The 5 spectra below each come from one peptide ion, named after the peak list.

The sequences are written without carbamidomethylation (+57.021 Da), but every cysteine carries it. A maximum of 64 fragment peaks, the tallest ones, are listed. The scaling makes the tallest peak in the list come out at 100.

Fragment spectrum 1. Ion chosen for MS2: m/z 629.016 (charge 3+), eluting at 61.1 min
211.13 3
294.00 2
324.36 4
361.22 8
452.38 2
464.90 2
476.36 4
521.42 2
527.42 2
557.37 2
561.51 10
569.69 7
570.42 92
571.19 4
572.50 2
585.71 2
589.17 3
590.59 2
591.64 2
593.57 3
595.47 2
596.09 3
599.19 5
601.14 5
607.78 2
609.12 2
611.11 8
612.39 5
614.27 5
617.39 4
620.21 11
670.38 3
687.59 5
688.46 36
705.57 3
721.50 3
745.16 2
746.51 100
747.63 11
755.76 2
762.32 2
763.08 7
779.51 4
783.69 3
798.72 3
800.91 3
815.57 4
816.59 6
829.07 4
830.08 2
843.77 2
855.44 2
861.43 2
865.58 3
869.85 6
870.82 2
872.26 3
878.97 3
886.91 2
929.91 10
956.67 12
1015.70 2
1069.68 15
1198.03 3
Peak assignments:
361.22,y3+ +TIK
476.36,y4+ +D
688.46,y6+ +PN(+0.98)
816.59,y7+ +K
570.42,y10++ +PLI
746.51,b6+
956.67,b8+ +PL
1069.68,b9+ +I
705.57,b12++ +KPN(+0.98)
763.08,b13++ +D
670.38,y6-H2O+
561.51,y10-H2O++
815.57,a7+
747.63,b6+ 13C
Best candidate: TIRYPDPLIKPN(+0.98)DTIK (high)
Modifications: deamidation on N12 | Theoretical neutral mass: 1884.0357 Da | Bond coverage: 6 of 15 | Measured neutral mass: 1884.026 Da

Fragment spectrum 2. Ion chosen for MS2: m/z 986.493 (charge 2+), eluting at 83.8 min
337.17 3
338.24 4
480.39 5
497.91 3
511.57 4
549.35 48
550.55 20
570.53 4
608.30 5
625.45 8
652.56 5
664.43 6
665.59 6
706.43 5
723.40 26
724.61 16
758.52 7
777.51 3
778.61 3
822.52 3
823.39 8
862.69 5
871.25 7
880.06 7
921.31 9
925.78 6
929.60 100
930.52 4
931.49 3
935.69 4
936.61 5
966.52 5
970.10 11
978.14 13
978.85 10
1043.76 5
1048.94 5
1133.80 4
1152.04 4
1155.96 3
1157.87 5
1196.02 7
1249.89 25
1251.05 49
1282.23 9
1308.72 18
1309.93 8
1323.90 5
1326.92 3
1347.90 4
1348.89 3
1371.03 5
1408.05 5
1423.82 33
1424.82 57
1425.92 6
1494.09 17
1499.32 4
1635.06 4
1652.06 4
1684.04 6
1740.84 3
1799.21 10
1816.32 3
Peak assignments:
549.35,y4+
664.43,y5+ +D
777.51,y6+ +I
1249.89,y10+
625.45,y10++
480.39,b4+
608.30,b5+ +Q
723.40,b6+ +D
822.52,b7+ +V
1308.72,b11+
1423.82,b12+ +D
1133.80,y9-NH3+
1347.90,y11-NH3+
706.43,b6-NH3+
550.55,y4+ 13C
1348.89,y11-NH3+ 13C
Best candidate: DVNEQDVLLFIDNIFR and a sodium ion in place of a proton (+21.982 Da), position not fixed by the fragments (high)
Measured neutral mass: 1970.971 Da

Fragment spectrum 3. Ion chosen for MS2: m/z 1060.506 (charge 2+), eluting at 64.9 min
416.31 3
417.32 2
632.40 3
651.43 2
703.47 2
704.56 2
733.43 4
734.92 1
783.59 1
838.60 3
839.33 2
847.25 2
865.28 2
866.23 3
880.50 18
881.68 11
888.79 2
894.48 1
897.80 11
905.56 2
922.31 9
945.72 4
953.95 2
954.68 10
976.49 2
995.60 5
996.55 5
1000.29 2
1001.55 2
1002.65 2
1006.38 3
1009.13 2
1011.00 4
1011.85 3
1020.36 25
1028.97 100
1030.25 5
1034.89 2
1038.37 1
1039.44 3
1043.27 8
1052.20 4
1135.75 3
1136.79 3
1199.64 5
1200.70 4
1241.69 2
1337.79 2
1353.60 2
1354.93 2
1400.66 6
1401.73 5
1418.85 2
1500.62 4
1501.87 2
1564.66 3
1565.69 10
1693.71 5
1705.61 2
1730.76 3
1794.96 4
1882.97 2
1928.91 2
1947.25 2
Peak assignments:
416.31,y3+ +KLR
632.40,y5+ +TD
733.43,y6+ +T
880.50,y7+ +F
995.60,y8+ +D
1199.64,y10+ +GM(+15.99)
1564.66,y12+ +FW(+31.99)
897.80,y14++ +TQ
1400.66,y11-NH3+
1928.91,b16-NH3+
881.68,y7+ 13C
1200.70,y10+ 13C
1401.73,y11-NH3+ 13C
Best candidate: NVLTQFW(+31.99)GM(+15.99)DFTTDKLR (high)
Modifications: dioxidation on W7 and oxidation on M9 | Theoretical neutral mass: 2119.0044 Da | Bond coverage: 8 of 16 | Measured neutral mass: 2118.997 Da

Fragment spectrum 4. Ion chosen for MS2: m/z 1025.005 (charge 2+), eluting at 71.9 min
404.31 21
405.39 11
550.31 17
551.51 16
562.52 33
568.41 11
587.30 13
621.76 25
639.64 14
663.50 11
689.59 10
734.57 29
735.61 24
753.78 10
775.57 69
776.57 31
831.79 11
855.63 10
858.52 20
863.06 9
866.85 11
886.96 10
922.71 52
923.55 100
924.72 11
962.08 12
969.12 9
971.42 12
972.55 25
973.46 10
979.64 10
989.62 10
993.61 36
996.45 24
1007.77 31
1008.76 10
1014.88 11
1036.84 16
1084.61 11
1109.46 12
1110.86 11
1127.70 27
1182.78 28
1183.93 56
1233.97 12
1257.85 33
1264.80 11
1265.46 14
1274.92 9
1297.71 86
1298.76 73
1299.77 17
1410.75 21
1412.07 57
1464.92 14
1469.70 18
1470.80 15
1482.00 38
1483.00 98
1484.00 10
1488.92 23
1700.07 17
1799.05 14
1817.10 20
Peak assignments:
562.52,y6+
775.57,y9+ +GGV
922.71,y10+ +M(+15.99)
1182.78,y12+ +FL
1297.71,y13+ +D
1410.75,y14+ +L
1482.00,y15+ +A
568.41,b5+
639.64,b6+ +A
1127.70,b10+
1274.92,b11+ +M(+15.99)
1464.92,y15-NH3+
550.31,b5-H2O+
734.57,b7-H2O+
1469.70,b14-H2O+
1799.05,b18-NH3+
404.31,y4+ or b4-NH3+
996.45,b9-H2O+ or y19++
776.57,y9+ 13C
1298.76,y13+ 13C
Best candidate: GFTN(+0.98)FALDFLM(+15.99)GGVSAAVSK (high)
Modifications: deamidation on N4 and oxidation on M11 | Theoretical neutral mass: 2047.9925 Da | Bond coverage: 7 of 19 | Measured neutral mass: 2047.995 Da

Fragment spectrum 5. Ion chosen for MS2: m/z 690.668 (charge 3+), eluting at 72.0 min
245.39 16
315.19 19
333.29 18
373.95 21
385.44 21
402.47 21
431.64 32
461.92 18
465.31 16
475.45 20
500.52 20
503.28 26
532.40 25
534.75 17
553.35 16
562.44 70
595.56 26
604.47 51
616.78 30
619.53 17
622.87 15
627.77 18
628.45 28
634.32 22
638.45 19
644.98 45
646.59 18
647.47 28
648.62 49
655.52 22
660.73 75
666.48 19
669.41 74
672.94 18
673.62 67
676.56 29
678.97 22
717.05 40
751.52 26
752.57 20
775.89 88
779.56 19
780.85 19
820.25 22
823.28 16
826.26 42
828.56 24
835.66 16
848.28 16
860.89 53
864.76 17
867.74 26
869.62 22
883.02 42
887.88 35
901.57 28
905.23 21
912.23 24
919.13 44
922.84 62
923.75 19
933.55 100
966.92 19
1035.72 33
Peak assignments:
333.29,y3+ +VSK
475.45,y5+ +AA
562.44,y6+ +S
775.89,y9+ +GGV
922.84,y10+ +M(+15.99)
461.92,y10++
660.73,y13++ +D(+21.98)FL
717.05,y14++ +L
826.26,y16++ +FA
883.02,y17++ +N
933.55,y18++ +T
638.45,b6+
751.52,b7+ +L
648.62,b11++
869.62,b17++
919.13,b18++ +V
402.47,b4-H2O+
860.89,b17-H2O++
1035.72,b9+ or y11+
923.75,y10+ 13C
Best candidate: GFTNFALDFLM(+15.99)GGVSAAVSK with a sodium ion in place of a proton (+21.982 Da); the site is not settled (high)
Measured neutral mass: 2068.982 Da

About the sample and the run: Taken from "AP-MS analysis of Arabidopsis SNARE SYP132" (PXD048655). The sample analysed here came from Arabidopsis thaliana. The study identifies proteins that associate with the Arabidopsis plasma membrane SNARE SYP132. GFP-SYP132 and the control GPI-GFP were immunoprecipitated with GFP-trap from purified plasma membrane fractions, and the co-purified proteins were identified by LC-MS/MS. Peptides were produced with trypsin as the protease. The peptide ions were fragmented by CID; the mass spectrometer was LTQ Orbitrap Elite. Fragment m/z values are accurate only to about 0.5.